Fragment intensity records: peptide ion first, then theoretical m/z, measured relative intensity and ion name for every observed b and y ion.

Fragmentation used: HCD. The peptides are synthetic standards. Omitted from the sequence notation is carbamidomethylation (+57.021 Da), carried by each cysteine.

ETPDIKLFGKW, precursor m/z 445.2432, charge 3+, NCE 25
BEGIN PEAKS
MZ 205.097 INT 8 "y1+"
MZ 231.098 INT 6 "b2+"
MZ 269.145 INT 1 "y4++"
MZ 325.687 INT 2 "y5++"
MZ 333.192 INT 3 "y2+"
MZ 389.734 INT 8 "y6++"
MZ 390.214 INT 7 "y3+"
MZ 443.177 INT 1 "b4+"
MZ 446.276 INT 15 "y7++"
MZ 503.790 INT 16 "y8++"
MZ 537.282 INT 10 "y4+"
MZ 552.316 INT 100 "y9++"
MZ 565.316 INT 1 "b10++"
MZ 602.840 INT 2 "y10++"
MZ 650.366 INT 7 "y5+"
MZ 778.461 INT 3 "y6+"
MZ 891.545 INT 3 "y7+"
MZ 1006.572 INT 2 "y8+"
END PEAKS

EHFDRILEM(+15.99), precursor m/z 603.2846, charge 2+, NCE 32
BEGIN PEAKS
MZ 166.053 INT 75 "y1+"
MZ 267.109 INT 93 "b2+"
MZ 295.096 INT 11 "y2+"
MZ 343.156 INT 7 "b5++"
MZ 399.698 INT 8 "b6++"
MZ 408.180 INT 5 "y3+"
MZ 414.177 INT 18 "b3+"
MZ 456.240 INT 18 "b7++"
MZ 520.762 INT 14 "b8++"
MZ 521.264 INT 4 "y4+"
MZ 538.763 INT 40 "y8++"
MZ 677.365 INT 10 "y5+"
MZ 685.305 INT 16 "b5+"
MZ 792.392 INT 37 "y6+"
MZ 798.389 INT 12 "b6+"
MZ 911.473 INT 22 "b7+"
MZ 939.460 INT 100 "y7+"
MZ 1040.516 INT 16 "b8+"
END PEAKS

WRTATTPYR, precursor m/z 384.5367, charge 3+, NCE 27
BEGIN PEAKS
MZ 175.119 INT 15 "y1+"
MZ 218.121 INT 31 "y3++"
MZ 222.621 INT 1 "b3++"
MZ 258.140 INT 1 "b4++"
MZ 268.645 INT 2 "y4++"
MZ 308.664 INT 2 "b5++"
MZ 319.169 INT 1 "y5++"
MZ 338.182 INT 19 "y2+"
MZ 343.188 INT 3 "b2+"
MZ 354.687 INT 1 "y6++"
MZ 359.188 INT 1 "b6++"
MZ 435.235 INT 100 "y3+"
MZ 444.235 INT 5 "b3+"
MZ 483.262 INT 4 "y8++"
MZ 515.273 INT 12 "b4+"
MZ 536.283 INT 10 "y4+"
MZ 616.320 INT 16 "b5+"
MZ 637.330 INT 3 "y5+"
MZ 708.367 INT 1 "y6+"
MZ 717.368 INT 3 "b6+"
MZ 809.415 INT 1 "y7+"
END PEAKS

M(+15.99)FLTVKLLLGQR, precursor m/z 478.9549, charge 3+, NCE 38
BEGIN PEAKS
MZ 175.119 INT 50 "y1+"
MZ 295.111 INT 14 "b2+"
MZ 360.199 INT 60 "y3+"
MZ 408.195 INT 12 "b3+"
MZ 414.277 INT 11 "y7++"
MZ 473.283 INT 100 "y4+"
MZ 586.367 INT 79 "y5+"
MZ 699.451 INT 66 "y6+"
MZ 827.546 INT 28 "y7+"
MZ 926.615 INT 6 "y8+"
MZ 1027.662 INT 6 "y9+"
END PEAKS

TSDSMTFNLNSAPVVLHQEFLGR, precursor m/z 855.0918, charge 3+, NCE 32
BEGIN PEAKS
MZ 175.119 INT 7 "y1+"
MZ 189.087 INT 24 "b2+"
MZ 232.140 INT 15 "y2+"
MZ 304.114 INT 21 "b3+"
MZ 311.171 INT 1 "y5++"
MZ 345.224 INT 8 "y3+"
MZ 375.201 INT 6 "y6++"
MZ 391.146 INT 28 "b4+"
MZ 443.730 INT 15 "y7++"
MZ 492.293 INT 18 "y4+"
MZ 500.272 INT 9 "y8++"
MZ 522.186 INT 9 "b5+"
MZ 549.806 INT 13 "y9++"
MZ 621.336 INT 16 "y5+"
MZ 623.234 INT 5 "b6+"
MZ 647.867 INT 72 "y11++"
MZ 683.385 INT 19 "y12++"
MZ 726.902 INT 17 "y13++"
MZ 749.394 INT 31 "y6+"
MZ 770.303 INT 2 "b7+"
MZ 783.923 INT 25 "y14++"
MZ 840.465 INT 14 "y15++"
MZ 884.345 INT 1 "b8+"
MZ 886.453 INT 54 "y7+"
MZ 897.487 INT 13 "y16++"
MZ 971.021 INT 11 "y17++"
MZ 997.430 INT 2 "b9+"
MZ 999.537 INT 40 "y8+"
MZ 1021.545 INT 12 "y18++"
MZ 1087.065 INT 2 "y19++"
MZ 1098.605 INT 24 "y9+"
MZ 1130.581 INT 2 "y20++"
MZ 1188.094 INT 2 "y21++"
MZ 1197.674 INT 8 "y10+"
MZ 1294.727 INT 100 "y11+"
MZ 1365.764 INT 13 "y12+"
MZ 1452.796 INT 12 "y13+"
MZ 1566.839 INT 11 "y14+"
MZ 1679.923 INT 2 "y15+"
MZ 1793.966 INT 1 "y16+"
END PEAKS

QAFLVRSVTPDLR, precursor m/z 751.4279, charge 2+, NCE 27
BEGIN PEAKS
MZ 175.119 INT 4 "y1+"
MZ 200.103 INT 1 "b2+"
MZ 288.203 INT 100 "y2+"
MZ 347.171 INT 1 "b3+"
MZ 460.255 INT 1 "b4+"
MZ 500.283 INT 2 "y4+"
MZ 521.804 INT 1 "y9++"
MZ 601.330 INT 1 "y5+"
MZ 651.880 INT 2 "y11++"
MZ 715.425 INT 1 "b6+"
MZ 787.431 INT 1 "y7+"
MZ 1002.573 INT 1 "b9+"
MZ 1214.653 INT 70 "b11+"
MZ 1327.737 INT 2 "b12+"
END PEAKS

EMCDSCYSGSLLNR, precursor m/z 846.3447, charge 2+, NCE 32
BEGIN PEAKS
MZ 175.119 INT 20 "y1+"
MZ 261.090 INT 8 "b2+"
MZ 289.162 INT 26 "y2+"
MZ 402.246 INT 28 "y3+"
MZ 421.121 INT 5 "b3+"
MZ 515.330 INT 18 "y4+"
MZ 536.148 INT 2 "b4+"
MZ 602.362 INT 15 "y5+"
MZ 659.383 INT 53 "y6+"
MZ 746.416 INT 100 "y7+"
MZ 909.479 INT 84 "y8+"
MZ 1069.510 INT 55 "y9+"
MZ 1156.542 INT 62 "y10+"
MZ 1271.568 INT 52 "y11+"
MZ 1431.599 INT 28 "y12+"
END PEAKS

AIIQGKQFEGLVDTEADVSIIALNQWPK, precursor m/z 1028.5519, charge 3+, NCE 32
BEGIN PEAKS
MZ 147.113 INT 43 "y1+"
MZ 185.128 INT 61 "b2+"
MZ 244.166 INT 98 "y2+"
MZ 298.213 INT 35 "b3+"
MZ 426.271 INT 14 "b4+"
MZ 430.245 INT 52 "y3+"
MZ 536.793 INT 29 "b10++"
MZ 558.303 INT 16 "y4+"
MZ 593.335 INT 21 "b11++"
MZ 672.346 INT 50 "y5+"
MZ 785.430 INT 54 "y6+"
MZ 850.946 INT 17 "b16++"
MZ 856.468 INT 77 "y7+"
MZ 886.515 INT 15 "b8+"
MZ 969.552 INT 100 "y8+"
MZ 1001.510 INT 21 "b19++"
MZ 1015.557 INT 27 "b9+"
MZ 1072.579 INT 29 "b10+"
MZ 1082.636 INT 40 "y9+"
MZ 1169.668 INT 67 "y10+"
MZ 1185.663 INT 31 "b11+"
MZ 1284.731 INT 35 "b12+"
MZ 1383.763 INT 24 "y12+"
END PEAKS

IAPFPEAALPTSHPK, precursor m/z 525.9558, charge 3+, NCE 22
BEGIN PEAKS
MZ 147.113 INT 3 "y1+"
MZ 185.128 INT 32 "b2+"
MZ 244.166 INT 3 "y2+"
MZ 333.682 INT 31 "y6++"
MZ 390.224 INT 2 "y7++"
MZ 525.783 INT 100 "y10++"
MZ 569.304 INT 2 "y5+"
MZ 574.309 INT 28 "y11++"
MZ 647.843 INT 5 "y12++"
MZ 666.357 INT 34 "y6+"
MZ 696.370 INT 78 "y13++"
MZ 726.382 INT 11 "b7+"
MZ 731.888 INT 9 "y14++"
MZ 797.419 INT 7 "b8+"
MZ 1147.611 INT 2 "y11+"
END PEAKS

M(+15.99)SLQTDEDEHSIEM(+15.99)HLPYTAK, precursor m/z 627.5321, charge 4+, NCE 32
BEGIN PEAKS
MZ 147.113 INT 28 "y1+"
MZ 218.150 INT 7 "y2+"
MZ 235.075 INT 35 "b2+"
MZ 319.198 INT 11 "y3+"
MZ 348.159 INT 28 "b3+"
MZ 476.217 INT 3 "b4+"
MZ 481.575 INT 5 "y12+++"
MZ 482.261 INT 7 "y4+"
MZ 488.750 INT 7 "y8++"
MZ 524.589 INT 5 "y13+++"
MZ 553.271 INT 5 "y9++"
MZ 579.314 INT 100 "y5+"
MZ 644.288 INT 10 "y16+++"
MZ 653.329 INT 10 "y11++"
MZ 677.970 INT 22 "y17+++"
MZ 692.398 INT 16 "y6+"
MZ 721.858 INT 6 "y12++"
MZ 786.380 INT 6 "y13++"
MZ 829.457 INT 8 "y7+"
MZ 965.928 INT 7 "y16++"
MZ 1016.452 INT 12 "y17++"
END PEAKS